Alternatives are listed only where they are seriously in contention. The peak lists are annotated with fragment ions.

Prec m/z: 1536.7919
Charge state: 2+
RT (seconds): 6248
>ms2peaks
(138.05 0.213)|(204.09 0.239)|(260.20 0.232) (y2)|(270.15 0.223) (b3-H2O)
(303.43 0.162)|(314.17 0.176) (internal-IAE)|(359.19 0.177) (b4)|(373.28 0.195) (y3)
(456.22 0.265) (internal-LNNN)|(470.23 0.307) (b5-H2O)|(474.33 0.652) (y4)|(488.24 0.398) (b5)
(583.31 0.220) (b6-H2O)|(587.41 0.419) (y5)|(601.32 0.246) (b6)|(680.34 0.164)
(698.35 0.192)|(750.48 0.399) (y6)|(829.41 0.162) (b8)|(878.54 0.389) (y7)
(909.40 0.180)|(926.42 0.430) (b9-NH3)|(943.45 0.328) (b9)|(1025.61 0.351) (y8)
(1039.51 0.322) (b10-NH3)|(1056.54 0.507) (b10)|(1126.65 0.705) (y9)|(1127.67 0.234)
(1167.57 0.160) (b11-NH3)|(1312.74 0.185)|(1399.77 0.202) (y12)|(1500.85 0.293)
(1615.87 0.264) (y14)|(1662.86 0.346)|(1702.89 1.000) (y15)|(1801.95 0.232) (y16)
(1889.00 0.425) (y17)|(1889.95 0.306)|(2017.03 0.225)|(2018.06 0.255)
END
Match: SSIAELNNNIQSVSDTSSVTFQYLTLLK - 99%
Mods: none
Monoisotopic mass: 3071.5663 Da
Matched intensity: 76%
Protein: Fibrinogen beta chain (Fgb, Q8K0E8)
Protein's organism: Mus musculus
Order not fixed by the main ion series: S1-A4, D15-T16, S17-V19, L27-K28

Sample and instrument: The study covers Homo sapiens and Mus musculus. Enzyme: trypsin. Method used for fragmentation: HCD.